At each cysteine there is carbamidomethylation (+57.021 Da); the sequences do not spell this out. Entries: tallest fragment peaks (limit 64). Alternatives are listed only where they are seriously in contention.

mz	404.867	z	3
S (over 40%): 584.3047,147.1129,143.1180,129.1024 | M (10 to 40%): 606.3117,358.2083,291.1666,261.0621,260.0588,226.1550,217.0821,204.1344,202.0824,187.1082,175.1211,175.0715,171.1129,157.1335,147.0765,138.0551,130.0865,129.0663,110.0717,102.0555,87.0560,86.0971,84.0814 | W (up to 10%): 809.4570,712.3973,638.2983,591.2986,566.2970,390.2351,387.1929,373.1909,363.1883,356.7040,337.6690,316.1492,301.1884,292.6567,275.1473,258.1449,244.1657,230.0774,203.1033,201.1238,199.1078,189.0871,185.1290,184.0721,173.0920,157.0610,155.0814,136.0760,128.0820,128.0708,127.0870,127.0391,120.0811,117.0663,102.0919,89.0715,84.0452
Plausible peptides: {"SSNDPKPEGGPK": "very high, 99%"}
Modified residues: none | Molecular formula: C50H81N15O20 | Species: Caenorhabditis elegans | Observed mass: 1211.579 Da
Explained peaks: y1 = 147.1129 | y2 = 244.1657 | y3 = 301.1884 | y4 = 358.2083 | y6 = 584.3047 | y6 2+ = 292.6567 | y7 = 712.3973 | y7 2+ = 356.7040 | y8 = 809.4570 | b2 = 175.0715 | y1-H2O = 129.1024 | y1-NH3 = 130.0865 | y2-H2O = 226.1550 | y6-H2O = 566.2970 | b2-H2O = 157.0610 | a2 = 147.0765 | E-H2O immonium = 84.0452 | K-NH3 immonium = 84.0814 | N immonium = 87.0560 | E immonium = 102.0555

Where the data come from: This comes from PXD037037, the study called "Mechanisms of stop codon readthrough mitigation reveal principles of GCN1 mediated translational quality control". Organisms in this study: Caenorhabditis elegans and Homo sapiens. The protease used was trypsin. MS/MS on Q Exactive HF, fragmentation by HCD.